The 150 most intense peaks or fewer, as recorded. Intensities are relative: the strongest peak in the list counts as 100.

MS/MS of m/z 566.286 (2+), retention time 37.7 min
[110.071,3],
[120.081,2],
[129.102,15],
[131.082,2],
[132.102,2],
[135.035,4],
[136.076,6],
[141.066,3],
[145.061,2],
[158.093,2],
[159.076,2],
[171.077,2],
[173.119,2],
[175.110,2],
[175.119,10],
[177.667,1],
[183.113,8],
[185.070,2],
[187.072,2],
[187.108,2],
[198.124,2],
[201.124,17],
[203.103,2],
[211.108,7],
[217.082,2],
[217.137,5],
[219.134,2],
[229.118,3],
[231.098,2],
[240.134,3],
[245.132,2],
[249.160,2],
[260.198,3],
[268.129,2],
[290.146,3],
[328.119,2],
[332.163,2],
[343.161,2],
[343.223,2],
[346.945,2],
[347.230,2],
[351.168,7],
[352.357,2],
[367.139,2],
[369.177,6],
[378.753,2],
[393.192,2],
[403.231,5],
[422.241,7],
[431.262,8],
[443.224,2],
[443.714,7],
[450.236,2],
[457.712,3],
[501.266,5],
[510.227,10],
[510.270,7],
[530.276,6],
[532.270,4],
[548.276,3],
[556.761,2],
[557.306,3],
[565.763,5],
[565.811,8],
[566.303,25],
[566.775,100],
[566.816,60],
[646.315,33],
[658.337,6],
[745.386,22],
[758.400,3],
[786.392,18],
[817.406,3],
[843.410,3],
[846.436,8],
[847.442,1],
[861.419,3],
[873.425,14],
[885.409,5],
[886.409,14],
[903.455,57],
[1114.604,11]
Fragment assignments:
175.119,y1
290.146,y2
403.231,y3
532.270,y4
646.315,y5
745.386,y6
846.436,y7
903.455,y8
229.118,b2
158.093,y1-NH3
443.224,y8-H2O(2+)
443.714,y8-NH3(2+)
211.108,b2-H2O
268.129,b3-H2O
369.177,b4-H2O
201.124,a2
131.082,GT-CO internal
141.066,GT-H2O internal
159.076,GT internal
343.161,VNE internal
847.442,y7 M+1
Possible identities:
1) EVGTVNEIDR (confidence 99%)
Calculated monoisotopic mass: 1130.5568 Da
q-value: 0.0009
Protein match: Versican core protein (VCAN, P13611)
Location: 2047-2056
Species: Homo sapiens
Order not fixed by the main ion series: E1-V2
Probable second peptide in the scan: REMLQQSKI (2+), giving y1 132.102, y2 260.198, y3 347.230, b4 530.276, b5 658.337, b6 786.392, b7 873.425

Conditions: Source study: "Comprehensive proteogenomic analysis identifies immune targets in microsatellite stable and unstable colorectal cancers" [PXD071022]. Sample organism: Homo sapiens. The sample: material: primary tumor tissue (colon); clinical group: colorectal adenocarcinoma; extract: HLA class I peptides (W6/32 immunoprecipitation). Protease digestion: not performed. For these measurements the instrument was Orbitrap Ascend.